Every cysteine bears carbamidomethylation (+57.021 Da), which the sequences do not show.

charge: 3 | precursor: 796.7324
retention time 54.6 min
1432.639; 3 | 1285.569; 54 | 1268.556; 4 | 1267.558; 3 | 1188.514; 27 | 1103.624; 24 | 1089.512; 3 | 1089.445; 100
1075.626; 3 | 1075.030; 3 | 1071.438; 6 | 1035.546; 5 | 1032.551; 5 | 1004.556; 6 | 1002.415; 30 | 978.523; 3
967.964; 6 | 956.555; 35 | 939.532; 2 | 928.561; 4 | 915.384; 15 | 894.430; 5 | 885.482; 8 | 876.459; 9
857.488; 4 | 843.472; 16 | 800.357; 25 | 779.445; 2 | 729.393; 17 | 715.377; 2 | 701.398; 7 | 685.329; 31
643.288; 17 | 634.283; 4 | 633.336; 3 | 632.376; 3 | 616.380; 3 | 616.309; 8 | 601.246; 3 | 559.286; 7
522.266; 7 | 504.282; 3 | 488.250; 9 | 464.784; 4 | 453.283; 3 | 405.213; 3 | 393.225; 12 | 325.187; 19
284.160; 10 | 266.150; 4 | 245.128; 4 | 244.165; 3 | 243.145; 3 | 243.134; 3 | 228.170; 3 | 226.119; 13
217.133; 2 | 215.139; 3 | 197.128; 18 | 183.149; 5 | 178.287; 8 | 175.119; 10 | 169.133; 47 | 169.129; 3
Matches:
* VKPQVYAGLFPVSSDDYEAFR: 0.99
Modified residues: none
Calculated mass: 2387.1798 Da
Precursor mass error: -1.8 ppm
Intensity explained: 82%
Bond coverage: 14 of 20
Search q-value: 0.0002
Protein match: Elongation factor 4 (lepA, P60787)
Organism: Escherichia coli
Observed mass: 2387.175 Da
Order not fixed by the main ion series: V1-K2, P3-Q4, V5-G8, A19-F20
Marked peaks: 169.133 = internal-PV-CO; 175.119 = y1; 197.128 = internal-PV; 217.133 = internal-FP-CO; 226.119 = internal-PQ; 228.170 = b2; 245.128 = internal-FP; 266.150 = internal-PVS-H2O; 284.160 = internal-PVS; 325.187 = internal-PQV; 393.225 = y3; 405.213 = internal-YAGL; 453.283 = b4; 488.250 = internal-PQVY; 522.266 = y4; 559.286 = internal-PQVYA; 601.246 = internal-PVSSDD; 616.309 = internal-PQVYAG; 634.283 = y11-H2O++; 643.288 = y11++; 685.329 = y5; 800.357 = y6; 843.472 = b8; 915.384 = y7; 928.561 = a9; 939.532 = b9-NH3; 956.555 = b9; 1002.415 = y8; 1071.438 = y9-H2O; 1075.626 = a10; 1089.445 = y9; 1103.624 = b10; 1188.514 = y10; 1267.558 = y11-H2O; 1268.556 = y11-H2O isotope; 1285.569 = y11; 1432.639 = y12

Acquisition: The analysed material came from Escherichia coli. Conditions of this sample: run type: fraction series; strain: K12; material: affinity pull-down eluate from cell lysate; genotype: SPA-tagged nusG; treatment: anti-FLAG pull-down, bait NusG; extract: sulfo-SDA crosslinked tryptic peptides, peptide size exclusion fraction; fraction: SEC fraction 08. The digest was prepared with trypsin. For these measurements the instrument was Orbitrap Fusion Lumos.